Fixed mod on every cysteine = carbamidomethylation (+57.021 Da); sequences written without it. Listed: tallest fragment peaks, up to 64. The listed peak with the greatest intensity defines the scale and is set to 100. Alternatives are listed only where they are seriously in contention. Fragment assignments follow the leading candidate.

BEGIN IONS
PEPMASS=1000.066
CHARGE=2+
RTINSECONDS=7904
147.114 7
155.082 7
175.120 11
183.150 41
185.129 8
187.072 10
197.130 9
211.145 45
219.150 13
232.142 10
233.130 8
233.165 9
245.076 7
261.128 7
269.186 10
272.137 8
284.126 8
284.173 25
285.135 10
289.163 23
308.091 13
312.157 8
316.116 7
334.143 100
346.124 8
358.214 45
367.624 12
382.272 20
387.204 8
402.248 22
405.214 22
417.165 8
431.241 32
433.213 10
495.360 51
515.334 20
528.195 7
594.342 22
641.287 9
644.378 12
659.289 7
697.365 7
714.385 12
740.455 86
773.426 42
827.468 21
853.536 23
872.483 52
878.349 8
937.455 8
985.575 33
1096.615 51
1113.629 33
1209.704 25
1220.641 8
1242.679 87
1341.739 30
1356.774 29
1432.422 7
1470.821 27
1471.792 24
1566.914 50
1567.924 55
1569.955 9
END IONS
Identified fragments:
147.11: y1
187.07: b2
284.17: y2
334.14: b3
358.21: internal PIF
405.21: a4
431.24: y3
433.21: b4
594.34: internal PLVFH
714.39: internal PIFLNE
740.46: y6
853.54: y7
1096.62: y9
1209.70: y10
1356.77: y11
1566.91: y13
1567.92: y13 13C
Plausible peptides: {"ADFVPIFLNEIPLVFHK": "99%"}
PTMs: none
Explained intensity: 42%
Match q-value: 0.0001
Source protein: Acetyl-CoA hydrolase, putative (IscW_ISCW023591, B7QJI4)
Location: 136-152

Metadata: Organisms in this study: Ixodes scapularis and Oryctolagus cuniculus. Experimental condition: extract: urea protein extract, trypsin digest. The digestion used trypsin. The mass spectrometer was Q Exactive HF.